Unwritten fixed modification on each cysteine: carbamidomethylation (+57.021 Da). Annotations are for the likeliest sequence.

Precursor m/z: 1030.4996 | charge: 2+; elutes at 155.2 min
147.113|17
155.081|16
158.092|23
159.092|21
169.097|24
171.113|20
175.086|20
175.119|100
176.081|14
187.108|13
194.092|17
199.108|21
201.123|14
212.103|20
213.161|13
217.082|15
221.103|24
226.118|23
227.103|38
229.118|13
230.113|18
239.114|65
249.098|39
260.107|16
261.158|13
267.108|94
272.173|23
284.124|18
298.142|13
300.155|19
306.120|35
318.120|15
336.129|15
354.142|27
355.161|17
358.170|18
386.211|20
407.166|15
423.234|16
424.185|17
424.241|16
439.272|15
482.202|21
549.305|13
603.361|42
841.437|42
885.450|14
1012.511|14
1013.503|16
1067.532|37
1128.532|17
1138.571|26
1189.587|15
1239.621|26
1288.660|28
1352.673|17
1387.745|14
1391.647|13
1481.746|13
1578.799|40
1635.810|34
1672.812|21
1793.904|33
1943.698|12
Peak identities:
m/z 175.119: y1+
m/z 841.437: y6+
m/z 1067.532: y8+
m/z 1138.571: y9+
m/z 1239.621: y10+
m/z 1481.746: y12+
m/z 1578.799: y13+
m/z 1635.810: y14+
m/z 1793.904: y16+
m/z 267.108: b2+
m/z 354.142: b3+
m/z 482.202: b5+
m/z 158.092: y1-NH3+
m/z 249.098: b2-H2O+
m/z 336.129: b3-H2O+
m/z 407.166: b4-H2O+
m/z 239.114: a2+
m/z 155.081: int GP
m/z 169.097: int AP
m/z 199.108: int PE-CO
m/z 217.082: int ES
m/z 226.118: int AGP
m/z 227.103: int PE
m/z 284.124: int GPE
m/z 298.142: int APE
m/z 355.161: int AGPE
m/z 159.092: W immonium
Suggested sequence: HESAGPEITAPEWSFFVR [confident, 99%]
Modifications: none; Calculated monoisotopic mass: 2058.9799 Da; Error: +2.3 ppm; Explained intensity: 56%; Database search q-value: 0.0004; From protein: AAA+ ATPase domain-containing protein (CHLRE_14g627576v5, A0A2K3CYE9); Position in protein: 3431-3448; Neutral mass: 2058.985 Da

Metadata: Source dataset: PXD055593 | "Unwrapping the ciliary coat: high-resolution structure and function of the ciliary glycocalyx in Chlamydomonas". Organism(s): Chlamydomonas reinhardtii. Isolated cilia lysed in Tris/SDS buffer with sonication, 60 µg protein digested with trypsin and desalted; nano-LC on a 50 cm C18 column, Q Exactive HF, in-source collision-induced dissociation MS/MS for N-glycopeptide identification. Sample details: strain: M32; genotype: wild type; material: isolated cilia. enzyme=trypsin. For these measurements the instrument was Q Exactive HF and fragmentation was done by HCD.